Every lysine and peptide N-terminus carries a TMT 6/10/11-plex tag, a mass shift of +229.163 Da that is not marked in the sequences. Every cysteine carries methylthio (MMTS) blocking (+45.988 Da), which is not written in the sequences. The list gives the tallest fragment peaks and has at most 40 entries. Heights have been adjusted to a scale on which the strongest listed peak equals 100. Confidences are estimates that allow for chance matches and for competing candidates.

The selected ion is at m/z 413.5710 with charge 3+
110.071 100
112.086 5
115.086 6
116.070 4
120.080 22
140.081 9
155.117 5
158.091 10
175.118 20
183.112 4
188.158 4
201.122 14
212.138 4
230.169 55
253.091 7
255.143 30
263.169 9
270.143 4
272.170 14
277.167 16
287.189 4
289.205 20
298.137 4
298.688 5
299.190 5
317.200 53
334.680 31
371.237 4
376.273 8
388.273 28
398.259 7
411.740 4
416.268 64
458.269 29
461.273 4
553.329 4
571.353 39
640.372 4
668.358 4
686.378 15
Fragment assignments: 175.12 [y(1) +R], 272.17 [y(2) +P], 371.24 [y(3) +V], 458.27 [y(4) +S], 571.35 [y(5) +L], 686.38 [y(6) +D], 317.20 [b(1) +S], 416.27 [b(2) +V], 553.33 [b(3) +H], 277.17 [b(3)²⁺], 668.36 [b(4) +D], 334.68 [b(4)²⁺], 158.09 [y(1)-NH3], 255.14 [y(2)-NH3], 398.26 [b(2)-H2O], 289.21 [a(1)], 388.27 [a(2)], 183.11 [int(LS-H2O)], 201.12 [int(LS)], 253.09 [int(HD)], 110.07 [H immonium], 112.09 [R-NH3 immonium], 230.17 [cleaved tag]
ID: SVHDLSVPR (0.99)
Modified residues: only the fixed ones
Chemical formula: C51[13C]4H92N15[15N]O16
Calculated monoisotopic mass: 1237.6982 Da
Matched intensity: 85%
From protein: Mitochondrial carnitine/acylcarnitine carrier protein (Slc25a20, P97521)
Location: 203-211
Species: Rattus norvegicus
Precursor neutral mass: 1237.691 Da
Order not fixed by the main ion series: none

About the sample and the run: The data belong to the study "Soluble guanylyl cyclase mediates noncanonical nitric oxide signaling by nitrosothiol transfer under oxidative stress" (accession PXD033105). Species listed for the study: Mus musculus and Rattus norvegicus. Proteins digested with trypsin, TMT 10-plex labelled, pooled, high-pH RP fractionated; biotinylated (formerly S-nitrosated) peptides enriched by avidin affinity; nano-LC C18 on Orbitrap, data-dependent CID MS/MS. The proteins had been digested by trypsin. Source instrument: Q Exactive HF.